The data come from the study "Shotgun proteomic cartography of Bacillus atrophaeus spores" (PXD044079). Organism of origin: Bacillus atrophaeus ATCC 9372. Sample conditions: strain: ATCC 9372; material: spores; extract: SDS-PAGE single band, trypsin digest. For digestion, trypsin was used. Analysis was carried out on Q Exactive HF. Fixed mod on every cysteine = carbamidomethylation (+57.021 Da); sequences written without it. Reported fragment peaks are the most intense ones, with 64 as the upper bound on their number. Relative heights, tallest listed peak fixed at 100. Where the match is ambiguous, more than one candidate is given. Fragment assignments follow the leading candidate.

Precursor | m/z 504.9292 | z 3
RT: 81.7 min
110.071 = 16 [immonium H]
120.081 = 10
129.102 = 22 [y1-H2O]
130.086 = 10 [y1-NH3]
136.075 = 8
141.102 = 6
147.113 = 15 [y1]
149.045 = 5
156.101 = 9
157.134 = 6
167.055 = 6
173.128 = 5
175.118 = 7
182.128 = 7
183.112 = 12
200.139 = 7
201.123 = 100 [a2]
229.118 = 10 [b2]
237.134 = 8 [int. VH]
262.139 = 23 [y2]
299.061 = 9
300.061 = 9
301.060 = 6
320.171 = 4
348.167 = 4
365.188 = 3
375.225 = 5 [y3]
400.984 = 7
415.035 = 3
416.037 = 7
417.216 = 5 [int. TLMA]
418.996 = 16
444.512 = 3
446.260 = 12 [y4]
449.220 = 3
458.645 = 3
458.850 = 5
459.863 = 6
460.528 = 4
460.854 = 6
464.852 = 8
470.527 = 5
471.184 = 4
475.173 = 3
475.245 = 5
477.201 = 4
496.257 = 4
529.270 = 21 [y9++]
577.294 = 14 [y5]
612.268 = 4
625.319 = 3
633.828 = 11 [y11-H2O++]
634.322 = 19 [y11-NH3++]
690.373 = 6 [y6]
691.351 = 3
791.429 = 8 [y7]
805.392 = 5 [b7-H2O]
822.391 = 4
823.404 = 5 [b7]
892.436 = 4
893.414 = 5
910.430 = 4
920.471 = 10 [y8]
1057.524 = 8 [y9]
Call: DIQVHETLMAIDK (0.99)
PTMs: none
Calculated monoisotopic mass: 1511.7654 Da
Precursor error: +0.3 ppm
Intensity explained: 58%
Backbone bonds with an ion: 10 of 12
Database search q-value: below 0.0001
Source protein: NAD-dependent epimerase/dehydratase (BATR1942_02400, A0ABN3Z690)
Position in protein: 274-286
Precursor neutral mass: 1511.766 Da
Residues the ladder does not order: D1-I2, Q3-V4